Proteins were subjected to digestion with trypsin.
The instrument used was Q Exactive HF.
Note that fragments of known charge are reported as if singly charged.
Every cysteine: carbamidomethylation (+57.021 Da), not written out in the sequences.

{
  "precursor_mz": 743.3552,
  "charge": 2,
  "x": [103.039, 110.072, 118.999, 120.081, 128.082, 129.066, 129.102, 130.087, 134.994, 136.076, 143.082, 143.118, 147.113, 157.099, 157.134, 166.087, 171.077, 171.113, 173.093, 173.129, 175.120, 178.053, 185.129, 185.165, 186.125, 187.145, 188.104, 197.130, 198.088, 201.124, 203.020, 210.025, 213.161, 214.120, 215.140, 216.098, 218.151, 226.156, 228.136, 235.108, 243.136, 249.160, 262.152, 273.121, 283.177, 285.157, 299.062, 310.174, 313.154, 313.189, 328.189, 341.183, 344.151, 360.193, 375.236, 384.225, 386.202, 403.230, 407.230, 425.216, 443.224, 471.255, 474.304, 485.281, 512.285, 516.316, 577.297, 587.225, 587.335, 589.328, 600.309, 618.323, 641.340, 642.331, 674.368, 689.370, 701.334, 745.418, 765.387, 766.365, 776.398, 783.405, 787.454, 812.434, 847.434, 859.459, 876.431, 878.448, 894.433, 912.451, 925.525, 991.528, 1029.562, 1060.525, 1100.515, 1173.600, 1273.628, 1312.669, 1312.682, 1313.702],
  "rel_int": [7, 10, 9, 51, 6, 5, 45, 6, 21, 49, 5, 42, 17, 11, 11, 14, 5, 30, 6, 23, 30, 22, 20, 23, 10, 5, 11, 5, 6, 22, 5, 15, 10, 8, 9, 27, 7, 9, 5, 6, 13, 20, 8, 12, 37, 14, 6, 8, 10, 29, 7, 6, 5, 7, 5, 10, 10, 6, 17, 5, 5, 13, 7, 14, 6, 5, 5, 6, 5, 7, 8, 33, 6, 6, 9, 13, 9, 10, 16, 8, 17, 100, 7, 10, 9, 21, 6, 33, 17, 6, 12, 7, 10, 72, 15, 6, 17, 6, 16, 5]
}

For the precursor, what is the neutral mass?
First m/z − 1.00728, then × 2: 1484.696 Da.

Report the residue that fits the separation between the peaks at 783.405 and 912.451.
The residue mass of glutamate (E) is 129.043, which matches the gap of 129.046.

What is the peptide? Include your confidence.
{"AVNTGMEPGKTSFF": 0.99}

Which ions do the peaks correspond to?
166.087  y1+
313.154  y2+
783.405  y7+
912.451  y8+
1100.515  y10+
171.113  b2+
285.157  b3+
386.202  b4+
443.224  b5+
765.387  y7-H2O+
766.365  y7-NH3+
894.433  y8-H2O+
425.216  b5-H2O+
143.118  a2+
273.121  NTG internal
283.177  PGK internal
384.225  PGKT internal
471.255  PGKTS internal
618.323  PGKTSF internal
120.081  immonium F

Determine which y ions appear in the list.
y1, y2, y7, y8 and y10.

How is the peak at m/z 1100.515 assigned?
The ion at m/z 1100.515 is y10+, corresponding to the last 10 residues (GMEPGKTSFF), charge 1+.

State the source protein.
Large ribosomal subunit protein uL10 (RPP0, P05317, Saccharomyces cerevisiae), residues 123 to 136.

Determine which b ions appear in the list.
b2, b3, b4 and b5.